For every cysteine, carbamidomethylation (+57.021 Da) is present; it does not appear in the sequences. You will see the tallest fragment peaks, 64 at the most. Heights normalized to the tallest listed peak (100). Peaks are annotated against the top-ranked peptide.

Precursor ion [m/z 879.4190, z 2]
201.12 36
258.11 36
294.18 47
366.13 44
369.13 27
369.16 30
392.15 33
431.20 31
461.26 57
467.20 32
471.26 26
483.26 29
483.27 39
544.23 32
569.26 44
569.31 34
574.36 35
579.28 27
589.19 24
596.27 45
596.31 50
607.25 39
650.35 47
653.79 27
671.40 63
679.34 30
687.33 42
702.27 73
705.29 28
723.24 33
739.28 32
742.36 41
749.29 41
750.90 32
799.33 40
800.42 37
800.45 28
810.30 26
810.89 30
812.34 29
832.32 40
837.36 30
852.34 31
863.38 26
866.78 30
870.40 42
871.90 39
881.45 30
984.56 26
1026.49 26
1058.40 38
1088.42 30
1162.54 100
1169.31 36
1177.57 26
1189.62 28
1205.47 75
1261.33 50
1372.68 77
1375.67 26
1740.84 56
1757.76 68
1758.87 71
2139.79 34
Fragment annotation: y5 (574.36), y6 (671.40), y7 (800.45), y10 (1162.54), y12 (1372.68), b2 (258.11), b5 (596.31), y13-NH3++ (742.36), b5-NH3 (579.28)
Proposed sequence: QEQPLSCDEPILSNK (medium)
Observed mass: 1756.823 Da

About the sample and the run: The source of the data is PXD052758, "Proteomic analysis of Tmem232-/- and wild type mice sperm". Derived from Mus musculus. Sample details: material: sperm from caudal epididymis; time: 8 weeks old; multiplexed genotypes: Tmem232 knockout and wild type. Protease: trypsin. Tandem mass spectra were obtained on timsTOF Pro. Fragment peaks have been charge-reduced to 1+ wherever their charge could be determined.